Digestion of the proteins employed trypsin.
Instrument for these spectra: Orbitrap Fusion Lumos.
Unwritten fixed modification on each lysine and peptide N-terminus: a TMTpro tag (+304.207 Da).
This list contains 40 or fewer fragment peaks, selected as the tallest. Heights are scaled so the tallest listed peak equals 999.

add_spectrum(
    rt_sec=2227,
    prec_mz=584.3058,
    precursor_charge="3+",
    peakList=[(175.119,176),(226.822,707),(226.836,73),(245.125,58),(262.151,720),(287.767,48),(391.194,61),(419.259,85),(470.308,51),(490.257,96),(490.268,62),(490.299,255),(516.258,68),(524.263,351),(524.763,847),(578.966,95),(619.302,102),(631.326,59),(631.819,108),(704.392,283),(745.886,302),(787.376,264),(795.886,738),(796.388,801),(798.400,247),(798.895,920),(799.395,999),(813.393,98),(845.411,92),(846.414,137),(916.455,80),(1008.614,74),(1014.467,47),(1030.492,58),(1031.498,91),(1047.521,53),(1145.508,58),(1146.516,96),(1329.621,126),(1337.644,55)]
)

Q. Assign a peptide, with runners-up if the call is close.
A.
* NAVDNASREVESR (99%)

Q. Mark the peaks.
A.
175.119 → y1
262.151 → y2
391.194 → y3
490.257 → y4
619.302 → y5
1047.521 → y9
524.263 → y9^2
419.259 → b1
490.299 → b2
704.392 → b4
631.326 → b9^2
245.125 → y2-17
845.411 → y7-17
916.455 → y8-17
1030.492 → y9-17
1145.508 → y10-17

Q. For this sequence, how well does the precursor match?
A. Expected m/z 584.3050; deviation +1.4 ppm.

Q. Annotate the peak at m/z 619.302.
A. Assignment for m/z 619.302: y5, i.e. the last 5 residues (EVESR), charge 1+.